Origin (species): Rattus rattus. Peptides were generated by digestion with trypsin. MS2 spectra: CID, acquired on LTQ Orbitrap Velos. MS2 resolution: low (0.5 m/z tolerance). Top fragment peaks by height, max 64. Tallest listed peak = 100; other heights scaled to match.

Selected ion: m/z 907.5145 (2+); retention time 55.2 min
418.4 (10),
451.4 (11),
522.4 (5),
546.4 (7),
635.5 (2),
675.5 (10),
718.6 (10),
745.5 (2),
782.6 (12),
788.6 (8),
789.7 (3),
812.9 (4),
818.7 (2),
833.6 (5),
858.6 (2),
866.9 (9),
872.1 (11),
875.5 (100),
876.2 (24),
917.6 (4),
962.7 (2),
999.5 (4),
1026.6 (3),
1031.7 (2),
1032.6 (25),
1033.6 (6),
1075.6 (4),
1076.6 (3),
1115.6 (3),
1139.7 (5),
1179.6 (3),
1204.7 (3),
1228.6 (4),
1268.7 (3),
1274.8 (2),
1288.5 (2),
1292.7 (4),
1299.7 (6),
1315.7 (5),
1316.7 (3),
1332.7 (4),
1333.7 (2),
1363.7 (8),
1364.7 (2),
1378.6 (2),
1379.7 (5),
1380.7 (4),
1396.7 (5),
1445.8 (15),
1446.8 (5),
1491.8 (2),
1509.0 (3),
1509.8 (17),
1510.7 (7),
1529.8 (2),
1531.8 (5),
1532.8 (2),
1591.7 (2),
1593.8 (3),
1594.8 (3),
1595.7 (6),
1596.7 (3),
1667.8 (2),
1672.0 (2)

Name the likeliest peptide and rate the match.
[iTRAQ8plex]-IQELEDM[Oxidation]LAK[iTRAQ8plex] [near certain, 99%]

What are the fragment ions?
y1 (451.4) | y2 (522.4) | y3 (635.5) | y4 (782.6) | y6 (1026.6) | y7 (1139.7) | y8 (1268.7) | y9 (1396.7) | b1 (418.4) | b2 (546.4) | b3 (675.5) | b4 (788.6) | b5 (917.6) | b6 (1032.6) | b7 (1179.6) | b8 (1292.7) | b9 (1363.7) | y9-NH3 (1379.7) | b8-H2O (1274.8) | b4 isotope (789.7) | b6 isotope (1033.6) | b9 isotope (1364.7) | y9-NH3 isotope (1380.7)

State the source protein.
Lamin-B1 (Lmnb1, P70615, Rattus norvegicus), residues 321 to 330; it is shared, with other genes numbering 1.

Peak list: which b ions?
b1, b2, b3, b4, b5, b6, b7, b8 and b9.